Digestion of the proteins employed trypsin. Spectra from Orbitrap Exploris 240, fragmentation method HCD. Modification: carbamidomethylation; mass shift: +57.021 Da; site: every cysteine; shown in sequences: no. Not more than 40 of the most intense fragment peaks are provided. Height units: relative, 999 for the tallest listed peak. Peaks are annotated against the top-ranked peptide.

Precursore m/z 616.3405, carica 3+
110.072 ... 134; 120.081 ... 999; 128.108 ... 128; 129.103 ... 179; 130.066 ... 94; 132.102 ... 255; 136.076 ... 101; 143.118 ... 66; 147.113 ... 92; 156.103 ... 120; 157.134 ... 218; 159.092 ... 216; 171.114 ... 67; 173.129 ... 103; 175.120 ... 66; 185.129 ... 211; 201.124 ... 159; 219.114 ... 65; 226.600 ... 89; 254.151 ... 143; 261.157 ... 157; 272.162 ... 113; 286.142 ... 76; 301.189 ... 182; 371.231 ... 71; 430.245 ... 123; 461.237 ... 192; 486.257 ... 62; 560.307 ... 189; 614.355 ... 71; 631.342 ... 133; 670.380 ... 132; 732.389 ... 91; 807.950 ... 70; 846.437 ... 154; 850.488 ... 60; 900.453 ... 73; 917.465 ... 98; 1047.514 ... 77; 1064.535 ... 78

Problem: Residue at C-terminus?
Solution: Lysine [K].

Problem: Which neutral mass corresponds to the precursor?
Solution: In daltons, 1846.000, from (m/z − 1.00728) × 3.

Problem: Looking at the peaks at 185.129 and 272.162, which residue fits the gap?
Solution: The residue mass of serine (S) is 87.032, which matches the gap of 87.033.

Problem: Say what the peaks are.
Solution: [(147.113, "y1"), (261.157, "y2"), (461.237, "y4"), (560.307, "y5"), (631.342, "y6"), (732.389, "y7"), (846.437, "y8"), (917.465, "y9"), (1064.535, "y10"), (185.129, "b2"), (272.162, "b3"), (670.380, "b7"), (129.103, "y1-18"), (900.453, "y9-17"), (1047.514, "y10-17"), (254.151, "b3-18"), (157.134, "a2"), (143.118, "internal VA-28"), (171.114, "internal VA"), (173.129, "internal SL-28"), (201.124, "internal SL"), (219.114, "internal FA"), (286.142, "internal VAD"), (371.231, "internal ASLV"), (120.081, "imm F")]

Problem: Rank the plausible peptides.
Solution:
  IASLVADIFANTAVAENK (confidence 0.99)

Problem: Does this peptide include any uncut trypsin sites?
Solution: No.

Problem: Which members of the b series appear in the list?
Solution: b2, b3 and b7.

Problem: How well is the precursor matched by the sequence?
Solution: Theoretical m/z = 616.3352, thus error = +8.7 ppm.

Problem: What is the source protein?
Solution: Protein PLASTID TRANSCRIPTIONALLY ACTIVE 16, chloroplastic (PTAC16, Q9STF2), residues 301 to 318 (not unique: other genes encoding it, 1).